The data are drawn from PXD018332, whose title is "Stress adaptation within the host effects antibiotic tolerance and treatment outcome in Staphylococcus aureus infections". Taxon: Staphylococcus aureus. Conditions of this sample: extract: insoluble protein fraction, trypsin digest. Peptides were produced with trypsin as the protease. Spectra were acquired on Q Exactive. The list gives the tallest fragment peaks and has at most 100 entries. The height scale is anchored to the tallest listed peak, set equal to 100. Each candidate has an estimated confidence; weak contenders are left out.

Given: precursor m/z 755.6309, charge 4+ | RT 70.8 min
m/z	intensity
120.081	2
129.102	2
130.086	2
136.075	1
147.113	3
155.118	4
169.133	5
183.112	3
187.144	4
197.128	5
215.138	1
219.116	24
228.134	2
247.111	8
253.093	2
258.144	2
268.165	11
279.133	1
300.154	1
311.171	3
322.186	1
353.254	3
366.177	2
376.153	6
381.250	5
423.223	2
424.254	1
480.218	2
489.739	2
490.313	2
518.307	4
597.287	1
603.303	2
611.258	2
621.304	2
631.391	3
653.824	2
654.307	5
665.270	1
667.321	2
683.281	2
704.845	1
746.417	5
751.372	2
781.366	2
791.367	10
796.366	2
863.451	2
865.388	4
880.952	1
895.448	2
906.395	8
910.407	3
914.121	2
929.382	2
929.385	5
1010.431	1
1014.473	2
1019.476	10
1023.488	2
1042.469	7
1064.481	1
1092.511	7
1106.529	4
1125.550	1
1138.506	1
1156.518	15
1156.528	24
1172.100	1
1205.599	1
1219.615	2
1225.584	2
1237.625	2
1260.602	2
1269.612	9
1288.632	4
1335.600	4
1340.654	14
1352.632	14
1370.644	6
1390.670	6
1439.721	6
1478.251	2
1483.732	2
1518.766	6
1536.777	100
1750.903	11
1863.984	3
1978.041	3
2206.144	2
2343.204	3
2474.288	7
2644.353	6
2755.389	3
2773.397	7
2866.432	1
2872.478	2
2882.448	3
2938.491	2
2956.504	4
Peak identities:
1536.78,y14
219.12,a2
1156.53,y10
1156.52,b10
1352.63,b12-H2O
1340.65,y12
1750.90,b16
268.17,internal-PVA
1019.48,y9
791.37,y7
247.11,b2
906.40,y8
2773.40,y25
1042.47,b9
1092.51,b10-CH4SO
376.15,b3
1518.77,y14-H2O
2644.35,y24
1439.72,y13
1370.64,b12
197.13,internal-PV
381.25,internal-IPVA
169.13,internal-PV-CO
929.39,b8
654.31,y6
865.39,b8-CH4SO
187.14,internal-IT-CO
518.31,internal-PVAIH
147.11,y1
631.39,internal-PVAIHL
1863.98,b17
1978.04,y18
2755.39,y25-H2O
2343.20,y21
183.11,b2-CH4SO
2206.14,y20
258.14,y2-H2O
2872.48,y26
751.37,p-NH3++++
253.09,internal-HD
120.08,imm. F
228.13,internal-LN
1014.47,a9
129.10,y1-H2O
366.18,internal-HDL
1237.63,y22++
130.09,y1-NH3
1483.73,b13
480.22,internal-HDLN
423.22,y3
1205.60,b11-CH4SO
215.14,internal-IT
597.29,y5
322.19,internal-AIH
1172.10,y21++
1138.51,b10-H2O
300.15,internal-EGL
Putative IDs:
1. M(+15.99)VEGLMHDLNITIPVAIHLDHGSSFEK [99%]
PTMs: oxidation on M1
Mass error: +0.1 ppm
Share of listed intensity explained: 78%
Backbone bonds with an ion: 22 of 26
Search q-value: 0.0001
Measured neutral mass: 3018.494 Da